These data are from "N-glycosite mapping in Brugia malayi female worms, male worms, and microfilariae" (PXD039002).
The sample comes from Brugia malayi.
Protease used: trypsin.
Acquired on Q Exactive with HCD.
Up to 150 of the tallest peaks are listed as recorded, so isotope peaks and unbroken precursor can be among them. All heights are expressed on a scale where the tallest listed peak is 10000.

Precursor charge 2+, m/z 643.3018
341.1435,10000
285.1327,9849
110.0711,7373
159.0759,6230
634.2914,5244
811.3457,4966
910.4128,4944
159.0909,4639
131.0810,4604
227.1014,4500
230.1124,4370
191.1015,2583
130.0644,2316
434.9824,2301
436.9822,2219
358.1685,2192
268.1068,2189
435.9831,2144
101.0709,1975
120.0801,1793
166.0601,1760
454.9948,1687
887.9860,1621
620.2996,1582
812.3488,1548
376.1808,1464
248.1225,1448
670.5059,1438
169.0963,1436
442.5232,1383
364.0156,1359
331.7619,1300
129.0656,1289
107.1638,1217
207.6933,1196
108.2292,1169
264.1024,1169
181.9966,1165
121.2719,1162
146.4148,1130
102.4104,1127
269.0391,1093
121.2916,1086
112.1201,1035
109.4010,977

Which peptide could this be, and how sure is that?
FHPENWVQGTA
Assignment confidence: secure, 99%

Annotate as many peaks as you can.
{"191.1015": "y2", "248.1225": "y3", "376.1808": "y4", "285.1327": "b2", "811.3457": "b6", "910.4128": "b7", "230.1124": "y3-H2O", "358.1685": "y4-H2O", "634.2914": "parent-H2O 2+", "131.0810": "internal GT-CO", "159.0759": "internal GT", "227.1014": "internal PE", "341.1435": "internal PEN", "101.0709": "imm. Q", "110.0711": "imm. H", "120.0801": "imm. F", "159.0909": "imm. W", "812.3488": "b6 iso1"}

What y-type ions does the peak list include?
y2, y3 and y4.

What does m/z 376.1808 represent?
The annotation at m/z 376.1808 is y4, which stands for the last 4 residues (QGTA), charge 1+.